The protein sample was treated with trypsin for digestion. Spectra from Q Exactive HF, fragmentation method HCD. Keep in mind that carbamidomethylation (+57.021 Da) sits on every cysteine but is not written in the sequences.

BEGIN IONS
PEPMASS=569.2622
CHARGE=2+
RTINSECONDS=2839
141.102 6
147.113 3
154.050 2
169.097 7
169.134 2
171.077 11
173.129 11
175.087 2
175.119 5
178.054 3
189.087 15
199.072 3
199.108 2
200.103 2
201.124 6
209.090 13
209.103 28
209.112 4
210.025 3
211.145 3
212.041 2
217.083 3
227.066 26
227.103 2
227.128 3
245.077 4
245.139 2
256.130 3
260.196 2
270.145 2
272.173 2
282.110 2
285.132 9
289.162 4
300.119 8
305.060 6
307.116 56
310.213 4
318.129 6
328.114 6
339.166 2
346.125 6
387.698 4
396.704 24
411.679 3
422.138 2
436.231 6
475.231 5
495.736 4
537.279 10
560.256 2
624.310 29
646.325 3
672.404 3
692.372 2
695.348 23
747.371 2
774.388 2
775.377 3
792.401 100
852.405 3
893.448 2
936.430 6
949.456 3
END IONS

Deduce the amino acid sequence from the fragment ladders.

The precursor is at m/z 569.2622, its charge is 2+, and its neutral mass is 1136.510 Da.

y series, read from the C-terminus, beginning at water plus a proton (19.018):
y1 175.119: +156.101 = R
y? 289.162: +114.043 = a gap consistent with N, or G + G
y? 436.231: +147.069 = F
y? 537.279: +101.048 = T
y? 624.310: +87.031 = S
y? 695.348: +71.038 = A
y? 792.401: +97.053 = P
y? 893.448: +101.047 = T
MH+ minus the last y ion: 244.07 = a gap (could be D + E, or M(+15.99) + P, in either order)

b series, read from the N-terminus, starting from a proton (1.007):
b2 245.077: +244.070 = a gap (could be D + E, or M(+15.99) + P, in either order)
b3 346.125: +101.048 = T

What the steps support is (244.070 Da)TPASTF(114.043 Da)R; they leave the rest open.

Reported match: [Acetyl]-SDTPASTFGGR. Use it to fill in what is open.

- [Acetyl]-SD: calculated 244.070, observed 244.070
- GG: calculated 114.043, observed 114.043
Calculated mass 1136.510 Da; observed 1136.510 Da.

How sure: 0.99
Identified fragments: 175.119 = y1, 289.162 = y3, 436.231 = y4, 537.279 = y5, 624.310 = y6, 695.348 = y7, 792.401 = y8, 396.704 = y8²⁺, 893.448 = y9, 245.077 = b2, 346.125 = b3, 774.388 = y8-H2O, 775.377 = y8-NH3, 387.698 = y8-H2O²⁺, 495.736 = y10-H2O²⁺, 227.066 = b2-H2O, 328.114 = b3-H2O, 217.083 = a2, 318.129 = a3, 560.256 = precursor-H2O²⁺, 141.102 = PA-CO internal, 169.097 = PA internal, 171.077 = ST-H2O internal, 189.087 = ST internal, 199.108 = TP internal, 256.130 = PAS internal, 270.145 = TPA internal